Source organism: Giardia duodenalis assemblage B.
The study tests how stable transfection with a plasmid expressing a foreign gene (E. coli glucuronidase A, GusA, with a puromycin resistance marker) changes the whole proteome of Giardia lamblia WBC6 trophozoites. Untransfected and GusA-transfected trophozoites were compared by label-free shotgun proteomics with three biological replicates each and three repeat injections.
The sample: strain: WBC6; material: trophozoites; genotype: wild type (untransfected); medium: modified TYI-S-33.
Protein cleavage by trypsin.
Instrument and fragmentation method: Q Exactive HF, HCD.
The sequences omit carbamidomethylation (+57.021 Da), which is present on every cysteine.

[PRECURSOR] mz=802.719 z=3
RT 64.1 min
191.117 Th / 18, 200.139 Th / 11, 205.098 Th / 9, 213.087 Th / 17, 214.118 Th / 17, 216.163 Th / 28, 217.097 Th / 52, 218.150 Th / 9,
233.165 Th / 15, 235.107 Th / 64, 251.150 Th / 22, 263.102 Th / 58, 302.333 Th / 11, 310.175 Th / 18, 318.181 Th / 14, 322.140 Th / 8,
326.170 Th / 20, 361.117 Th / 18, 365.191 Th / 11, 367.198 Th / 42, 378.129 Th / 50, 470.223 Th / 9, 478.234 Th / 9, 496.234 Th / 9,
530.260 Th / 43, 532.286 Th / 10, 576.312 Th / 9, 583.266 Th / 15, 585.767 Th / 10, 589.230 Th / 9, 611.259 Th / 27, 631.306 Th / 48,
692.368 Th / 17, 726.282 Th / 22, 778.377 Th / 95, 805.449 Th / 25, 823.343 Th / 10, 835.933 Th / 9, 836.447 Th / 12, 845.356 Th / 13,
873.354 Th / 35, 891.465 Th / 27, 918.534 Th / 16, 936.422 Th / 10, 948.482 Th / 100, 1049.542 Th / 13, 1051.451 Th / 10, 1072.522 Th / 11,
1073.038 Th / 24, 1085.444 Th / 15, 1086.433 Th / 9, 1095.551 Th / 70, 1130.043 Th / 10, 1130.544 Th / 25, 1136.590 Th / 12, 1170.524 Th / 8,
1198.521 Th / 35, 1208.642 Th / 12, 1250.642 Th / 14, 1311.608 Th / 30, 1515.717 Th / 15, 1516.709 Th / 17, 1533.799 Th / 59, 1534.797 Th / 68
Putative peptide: FDDMNLHPDLLFGIFTYGYK, very high
Modifications: none
Formula: C115H160N24O31S
Monoisotopic mass: 2405.1402 Da
Bond coverage: 15 of 19
Precursor neutral mass: 2405.135 Da
Fragment annotation:
191.117 Th / 18 [?], 200.139 Th / 11 [?], 205.098 Th / 9 [internal-FG], 213.087 Th / 17 [internal-PD], 214.118 Th / 17 [?], 216.163 Th / 28 [?], 217.097 Th / 52 [?], 218.150 Th / 9 [?],
233.165 Th / 15 [?], 235.107 Th / 64 [a2], 251.150 Th / 22 [internal-LH], 263.102 Th / 58 [b2], 302.333 Th / 11 [?], 310.175 Th / 18 [y2], 318.181 Th / 14 [internal-LFG], 322.140 Th / 8 [internal-TYG],
326.170 Th / 20 [internal-PDL], 361.117 Th / 18 [internal-DMN], 365.191 Th / 11 [internal-NLH], 367.198 Th / 42 [y3], 378.129 Th / 50 [b3], 470.223 Th / 9 [?], 478.234 Th / 9 [?], 496.234 Th / 9 [internal-MNLH],
530.260 Th / 43 [y4], 532.286 Th / 10 [?], 576.312 Th / 9 [?], 583.266 Th / 15 [?], 585.767 Th / 10 [?], 589.230 Th / 9 [?], 611.259 Th / 27 [?], 631.306 Th / 48 [y5],
692.368 Th / 17 [?], 726.282 Th / 22 [?], 778.377 Th / 95 [y6], 805.449 Th / 25 [?], 823.343 Th / 10 [?], 835.933 Th / 9 [y14(2+)], 836.447 Th / 12 [?], 845.356 Th / 13 [a7],
873.354 Th / 35 [b7], 891.465 Th / 27 [y7], 918.534 Th / 16 [?], 936.422 Th / 10 [?], 948.482 Th / 100 [y8], 1049.542 Th / 13 [?], 1051.451 Th / 10 [?], 1072.522 Th / 11 [y18(2+)],
1073.038 Th / 24 [?], 1085.444 Th / 15 [b9], 1086.433 Th / 9 [?], 1095.551 Th / 70 [y9], 1130.043 Th / 10 [y19(2+)], 1130.544 Th / 25 [y19(2+) M+1], 1136.590 Th / 12 [?], 1170.524 Th / 8 [a10],
1198.521 Th / 35 [b10], 1208.642 Th / 12 [y10], 1250.642 Th / 14 [?], 1311.608 Th / 30 [b11], 1515.717 Th / 15 [?], 1516.709 Th / 17 [?], 1533.799 Th / 59 [y13], 1534.797 Th / 68 [y13 M+1]